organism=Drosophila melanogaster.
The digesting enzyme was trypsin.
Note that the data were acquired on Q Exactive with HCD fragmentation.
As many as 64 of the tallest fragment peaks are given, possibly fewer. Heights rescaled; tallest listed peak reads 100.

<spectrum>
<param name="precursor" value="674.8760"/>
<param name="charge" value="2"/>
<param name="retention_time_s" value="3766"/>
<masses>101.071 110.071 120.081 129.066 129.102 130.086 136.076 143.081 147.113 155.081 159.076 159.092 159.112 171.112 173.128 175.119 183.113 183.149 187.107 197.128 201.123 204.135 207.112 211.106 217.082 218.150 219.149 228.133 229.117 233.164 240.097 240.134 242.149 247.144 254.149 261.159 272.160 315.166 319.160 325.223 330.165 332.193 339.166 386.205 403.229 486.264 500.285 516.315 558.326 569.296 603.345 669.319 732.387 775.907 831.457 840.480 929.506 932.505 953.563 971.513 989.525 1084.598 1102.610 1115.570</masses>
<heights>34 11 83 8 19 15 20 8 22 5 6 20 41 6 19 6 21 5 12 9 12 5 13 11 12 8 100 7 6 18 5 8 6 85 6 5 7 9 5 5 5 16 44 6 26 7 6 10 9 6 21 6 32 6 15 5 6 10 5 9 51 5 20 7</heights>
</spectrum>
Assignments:
120.081: immonium F
129.102: y1-H2O
130.086: y1-NH3
147.113: y1
159.076: int. GT
171.112: int. IG
201.123: y2-NH3
211.106: int. VE-H2O
217.082: int. ES
218.150: y2
219.149: a2
229.117: int. VE
233.164: int. FI-CO
247.144: b2
254.149: int. IGT-H2O
261.159: int. FI
272.160: int. IGT
315.166: y3-NH3
330.165: int. TVE
332.193: y3
386.205: y4-NH3
403.229: y4
486.264: y10-H2O^2+
500.285: b5-H2O
516.315: y5
603.345: y6
732.387: y7
831.457: y8
932.505: y9
971.513: y10-H2O
989.525: y10
1084.598: y11-H2O
1102.610: y11
Best hit: VFIGTVESIANAK
Assignment confidence: almost certain, 99%
Mass error: -1.8 ppm | Backbone bonds with an ion: 11 of 12 | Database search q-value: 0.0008 | Protein: Fragile X messenger ribonucleoprotein 1 homolog (Fmr1, Q9NFU0) | Species: Drosophila melanogaster | Specificity: one end was not made by the enzyme